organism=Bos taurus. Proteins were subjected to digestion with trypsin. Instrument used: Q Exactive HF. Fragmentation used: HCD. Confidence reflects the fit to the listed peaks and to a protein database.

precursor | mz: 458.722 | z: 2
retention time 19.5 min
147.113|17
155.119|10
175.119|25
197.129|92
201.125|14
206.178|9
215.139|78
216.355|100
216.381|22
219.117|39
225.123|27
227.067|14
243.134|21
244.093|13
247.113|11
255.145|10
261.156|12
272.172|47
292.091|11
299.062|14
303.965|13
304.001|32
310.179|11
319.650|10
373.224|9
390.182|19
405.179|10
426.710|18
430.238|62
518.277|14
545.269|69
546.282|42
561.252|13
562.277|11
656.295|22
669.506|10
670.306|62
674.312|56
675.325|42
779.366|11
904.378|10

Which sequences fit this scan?
ELEDGTPR
Certainty: 99%

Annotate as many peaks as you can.
175.119 = y1; 215.139 = a2; 225.123 = b2-H2O; 243.134 = b2; 255.145 = y2-NH3; 272.172 = y2; 373.224 = y3; 430.238 = y4; 545.269 = y5; 656.295 = y6-H2O; 674.312 = y6

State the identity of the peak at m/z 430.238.
The ion y4 accounts for m/z 430.238: the last 4 residues (GTPR), charge 1+.

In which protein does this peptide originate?
Somatotropin (GH1, P01246), residues 152 to 159; the same sequence is also encoded elsewhere (other genes: 4).

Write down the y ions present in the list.
y1, y2, y3, y4, y5 and y6.